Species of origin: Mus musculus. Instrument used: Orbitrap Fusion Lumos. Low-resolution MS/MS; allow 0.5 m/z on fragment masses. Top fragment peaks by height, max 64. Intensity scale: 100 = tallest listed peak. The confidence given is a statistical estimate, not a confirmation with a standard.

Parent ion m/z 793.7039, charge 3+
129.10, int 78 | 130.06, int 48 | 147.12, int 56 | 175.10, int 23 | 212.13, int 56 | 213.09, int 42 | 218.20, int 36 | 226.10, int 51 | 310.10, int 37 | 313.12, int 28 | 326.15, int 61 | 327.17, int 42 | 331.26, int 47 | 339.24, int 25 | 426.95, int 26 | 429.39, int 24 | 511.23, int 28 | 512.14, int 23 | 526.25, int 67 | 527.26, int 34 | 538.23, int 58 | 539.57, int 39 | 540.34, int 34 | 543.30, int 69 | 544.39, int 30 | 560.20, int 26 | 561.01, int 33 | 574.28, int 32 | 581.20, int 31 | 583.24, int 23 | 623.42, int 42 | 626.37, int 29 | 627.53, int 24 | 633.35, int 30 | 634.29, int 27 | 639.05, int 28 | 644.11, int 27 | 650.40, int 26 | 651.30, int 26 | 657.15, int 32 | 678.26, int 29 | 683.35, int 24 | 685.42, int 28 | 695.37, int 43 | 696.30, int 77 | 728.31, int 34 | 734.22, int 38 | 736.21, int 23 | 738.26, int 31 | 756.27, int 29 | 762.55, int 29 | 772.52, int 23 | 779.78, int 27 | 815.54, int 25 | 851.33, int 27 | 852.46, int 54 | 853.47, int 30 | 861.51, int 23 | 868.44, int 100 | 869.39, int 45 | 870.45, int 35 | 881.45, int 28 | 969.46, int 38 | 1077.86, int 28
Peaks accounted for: y1-H2O (129.10), y1 (147.12), y2 (218.20), b2 (226.10), y3-H2O (313.12), y3 (331.26), b10-H3PO4++ (511.23), y5 (543.30), y5 isotope (544.39), b10++ (560.20), b12-H3PO4++ (583.24), b7 (728.31), b14++ or b15-H3PO4++ (756.27), b8 (815.54), y8-NH3 (851.33), y8 (868.44), y8 isotope (869.39), y9 (969.46), y20++ (1077.86)
First choice: KPNTVSTSHS(ph)GSFTPNNPDLAK
Chance of being right: 0.55
Competing matches: KPNTVSTS(ph)HSGSFTPNNPDLAK (confidence 0.25); KPNTVST(ph)SHSGSFTPNNPDLAK (confidence 0.05)
Protein match: Rap1 GTPase-activating protein 1 (Rap1gap, A2ALS5); Observed mass: 2378.090 Da